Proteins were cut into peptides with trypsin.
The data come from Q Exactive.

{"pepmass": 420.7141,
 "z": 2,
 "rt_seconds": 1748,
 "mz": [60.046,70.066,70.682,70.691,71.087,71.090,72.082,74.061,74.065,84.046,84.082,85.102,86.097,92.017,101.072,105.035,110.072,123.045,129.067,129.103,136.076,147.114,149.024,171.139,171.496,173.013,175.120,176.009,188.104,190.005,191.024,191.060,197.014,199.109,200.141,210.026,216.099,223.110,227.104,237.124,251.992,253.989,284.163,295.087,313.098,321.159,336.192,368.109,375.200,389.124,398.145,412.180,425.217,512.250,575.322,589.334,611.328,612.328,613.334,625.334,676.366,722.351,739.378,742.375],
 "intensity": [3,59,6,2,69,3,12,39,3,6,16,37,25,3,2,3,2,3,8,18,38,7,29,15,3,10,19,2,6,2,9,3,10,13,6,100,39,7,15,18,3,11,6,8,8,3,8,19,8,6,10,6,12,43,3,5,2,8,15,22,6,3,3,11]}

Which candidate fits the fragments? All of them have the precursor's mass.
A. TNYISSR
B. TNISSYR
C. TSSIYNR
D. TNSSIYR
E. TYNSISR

B
Compare the matched b and y ions: 4 for A, 6 for B, 2 for C, 4 for D and 2 for E.

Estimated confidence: 0.99
Peak annotations:
y1 +R	175.120
y3 +SY	425.217
y4 +S	512.250
y5 +I	625.334
y6 +N	739.378
b2 +TN	216.099
y2-NH3	321.159
y6-NH3	722.351
a1	74.061
a2	188.104
Imm-S	60.046
Imm-L/I	86.097
Imm-Y	136.076